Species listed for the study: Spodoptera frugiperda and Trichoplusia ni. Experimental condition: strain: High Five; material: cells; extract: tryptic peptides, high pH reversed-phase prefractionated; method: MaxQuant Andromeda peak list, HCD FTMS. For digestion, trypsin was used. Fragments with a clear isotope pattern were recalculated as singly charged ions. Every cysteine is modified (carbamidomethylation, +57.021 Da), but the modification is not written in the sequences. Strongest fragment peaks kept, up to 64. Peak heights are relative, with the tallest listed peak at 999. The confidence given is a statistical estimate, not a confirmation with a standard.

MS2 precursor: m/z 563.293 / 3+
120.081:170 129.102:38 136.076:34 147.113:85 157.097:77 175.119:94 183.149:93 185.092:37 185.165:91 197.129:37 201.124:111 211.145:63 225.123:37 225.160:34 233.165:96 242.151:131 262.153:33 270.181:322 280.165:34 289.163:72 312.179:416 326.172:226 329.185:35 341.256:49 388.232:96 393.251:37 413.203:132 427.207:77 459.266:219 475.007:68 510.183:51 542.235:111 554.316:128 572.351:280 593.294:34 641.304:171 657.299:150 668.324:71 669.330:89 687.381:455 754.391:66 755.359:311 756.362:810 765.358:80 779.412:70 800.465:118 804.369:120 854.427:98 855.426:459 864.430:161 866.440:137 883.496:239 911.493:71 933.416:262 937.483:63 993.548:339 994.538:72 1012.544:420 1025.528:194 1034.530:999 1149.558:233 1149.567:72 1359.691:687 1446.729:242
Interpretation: GALSPLDPASYSRPEK
Match probability: 0.99
PTMs: none
Share of listed intensity explained: 29%
Backbone bonds with an ion: 8 of 15
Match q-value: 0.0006
Peptide ends: one end was not made by the enzyme
Order not fixed by the main ion series: G1-L3, P5-L6, Y11-E15
Fragment annotation: 147.11 [y1 +K]; 779.41 [y6]; 866.44 [y7 +S]; 937.48 [y8 +A]; 1034.53 [y9 +P]; 1149.56 [y10 +D]; 1359.69 [y12 +PL]; 1446.73 [y13 +S]; 242.15 [b3 +GAL]; 329.19 [b4 +S]; 129.10 [y1-H2O]; 326.17 [internal PLD]; 413.20 [internal SPLD]; 136.08 [imm. Y]